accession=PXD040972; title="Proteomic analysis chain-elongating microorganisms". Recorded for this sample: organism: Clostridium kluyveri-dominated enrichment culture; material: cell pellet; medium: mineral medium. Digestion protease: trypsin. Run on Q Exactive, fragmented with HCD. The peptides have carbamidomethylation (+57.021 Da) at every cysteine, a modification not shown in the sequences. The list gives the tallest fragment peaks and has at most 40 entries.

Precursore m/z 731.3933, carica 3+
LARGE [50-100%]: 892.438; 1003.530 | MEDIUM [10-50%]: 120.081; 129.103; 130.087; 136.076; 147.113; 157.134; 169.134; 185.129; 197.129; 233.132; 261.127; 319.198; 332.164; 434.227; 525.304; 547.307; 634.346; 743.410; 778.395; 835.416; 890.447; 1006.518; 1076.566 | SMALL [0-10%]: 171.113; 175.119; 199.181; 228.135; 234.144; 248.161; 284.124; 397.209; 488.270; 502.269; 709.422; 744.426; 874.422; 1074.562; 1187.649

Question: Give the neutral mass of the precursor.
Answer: First m/z − 1.00728, then × 3: 2191.158 Da.

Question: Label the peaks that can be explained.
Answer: 147.113 y1 | 248.161 y2 | 319.198 y3 | 434.227 y4 | 547.307 y5 | 634.346 y6 | 778.395 y8 | 835.416 y9 | 892.438 y10 | 1076.566 y12 | 261.127 b2 | 332.164 b3 | 890.447 b8 | 1003.530 b9 | 502.269 b9(2+) | 1187.649 b11 | 129.103 y1-18 | 130.087 y1-17 | 874.422 y10-18 | 197.129 b2-64 | 233.132 a2 | 157.134 int. IA-28 | 171.113 int. LG | 185.129 int. IA | 228.135 int. LGG | 284.124 int. PDA | 397.209 int. PDAL | 120.081 F immonium

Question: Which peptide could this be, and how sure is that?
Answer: M[Oxidation]IAFKPDALIALGGGSSIDATK
Probability correct: 99%